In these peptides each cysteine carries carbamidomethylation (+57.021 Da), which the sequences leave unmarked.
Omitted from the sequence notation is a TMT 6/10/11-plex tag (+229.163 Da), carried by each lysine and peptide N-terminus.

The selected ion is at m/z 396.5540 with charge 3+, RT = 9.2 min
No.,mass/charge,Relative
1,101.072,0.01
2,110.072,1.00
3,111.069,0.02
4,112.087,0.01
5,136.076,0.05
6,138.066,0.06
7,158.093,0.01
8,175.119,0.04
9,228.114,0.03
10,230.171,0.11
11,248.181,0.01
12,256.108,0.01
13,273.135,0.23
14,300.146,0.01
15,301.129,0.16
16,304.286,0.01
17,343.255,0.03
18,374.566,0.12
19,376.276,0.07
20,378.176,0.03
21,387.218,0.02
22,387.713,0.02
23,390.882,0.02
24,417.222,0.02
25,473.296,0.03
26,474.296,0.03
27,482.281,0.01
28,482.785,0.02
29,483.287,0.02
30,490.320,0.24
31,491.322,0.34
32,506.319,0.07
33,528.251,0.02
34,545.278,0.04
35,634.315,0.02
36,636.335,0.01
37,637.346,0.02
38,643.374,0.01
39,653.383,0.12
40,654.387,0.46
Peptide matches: {"IYHQNQR": "98%"}
Modifications: only the fixed ones
Elemental formula: C49[13C]4H83N16[15N]O14
Monoisotopic mass: 1186.6410 Da
Explained intensity: 40%
Bond coverage: 5 of 6
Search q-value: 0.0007
Measured neutral mass: 1186.640 Da
Order taken from the database: N5-Q6
Peaks accounted for:
mz,ion
110.072,immonium H
230.171,tag ion
506.319,b2
136.076,immonium Y
545.278,y4
175.119,y1
343.255,b1
417.222,y3
390.882,precursor-NH3+++
528.251,y4-NH3
643.374,b3
101.072,immonium Q
112.087,immonium R-NH3
158.093,y1-NH3

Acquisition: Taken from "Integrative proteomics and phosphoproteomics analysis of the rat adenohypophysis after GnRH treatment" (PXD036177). The sample material stems from Rattus norvegicus. Sample conditions: material: adenohypophysis; multiplexed conditions: negative control and GnRH (gonadorelin) treated. The peptides result from digestion with trypsin. Measured on Q Exactive HF (HCD).